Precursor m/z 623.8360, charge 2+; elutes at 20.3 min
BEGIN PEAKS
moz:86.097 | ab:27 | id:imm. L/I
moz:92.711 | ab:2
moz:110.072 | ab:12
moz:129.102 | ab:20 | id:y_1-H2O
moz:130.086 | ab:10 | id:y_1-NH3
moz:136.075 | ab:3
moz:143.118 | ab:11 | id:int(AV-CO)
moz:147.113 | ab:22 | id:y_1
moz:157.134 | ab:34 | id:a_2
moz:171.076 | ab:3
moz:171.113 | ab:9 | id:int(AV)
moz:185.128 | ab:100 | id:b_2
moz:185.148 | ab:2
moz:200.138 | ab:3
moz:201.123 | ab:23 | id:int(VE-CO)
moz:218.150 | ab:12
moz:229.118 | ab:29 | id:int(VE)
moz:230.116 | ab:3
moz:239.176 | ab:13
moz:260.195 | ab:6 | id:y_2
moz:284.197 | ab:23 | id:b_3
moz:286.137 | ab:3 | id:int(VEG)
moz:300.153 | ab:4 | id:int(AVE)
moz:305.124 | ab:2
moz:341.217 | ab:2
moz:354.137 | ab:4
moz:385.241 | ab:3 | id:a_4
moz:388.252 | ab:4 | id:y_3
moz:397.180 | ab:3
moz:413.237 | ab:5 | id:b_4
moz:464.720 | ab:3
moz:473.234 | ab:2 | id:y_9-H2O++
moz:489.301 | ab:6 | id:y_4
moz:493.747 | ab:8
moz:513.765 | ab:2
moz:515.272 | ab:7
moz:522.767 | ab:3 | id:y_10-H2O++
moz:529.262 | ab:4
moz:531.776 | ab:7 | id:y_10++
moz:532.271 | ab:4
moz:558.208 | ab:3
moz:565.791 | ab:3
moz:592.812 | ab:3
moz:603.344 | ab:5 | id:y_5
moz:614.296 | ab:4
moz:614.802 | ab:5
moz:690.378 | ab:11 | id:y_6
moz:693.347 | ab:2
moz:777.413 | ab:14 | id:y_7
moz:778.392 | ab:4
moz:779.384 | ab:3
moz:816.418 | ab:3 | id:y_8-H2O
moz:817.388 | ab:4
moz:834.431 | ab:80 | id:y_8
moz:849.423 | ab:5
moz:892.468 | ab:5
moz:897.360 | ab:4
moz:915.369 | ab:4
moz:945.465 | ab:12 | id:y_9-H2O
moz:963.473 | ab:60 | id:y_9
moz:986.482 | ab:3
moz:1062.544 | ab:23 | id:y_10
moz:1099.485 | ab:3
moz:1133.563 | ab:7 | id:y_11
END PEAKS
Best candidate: LAVEGSSNTQLK, probability 0.99
Modifications: none
Molecular formula: C52H91N15O20
Calculated mass: 1245.6565 Da
Intensity explained: 79%
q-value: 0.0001
Protein's organism: Psylliodes chrysocephalus
Measured neutral mass: 1245.657 Da

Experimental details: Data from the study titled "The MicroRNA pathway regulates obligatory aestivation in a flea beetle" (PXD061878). organism=Psylliodes chrysocephalus. Conditions of this sample: material: whole body, adult females (pool of 4). Peptides were produced with trypsin as the protease. The peptide ions were fragmented by HCD; the mass spectrometer was Q Exactive.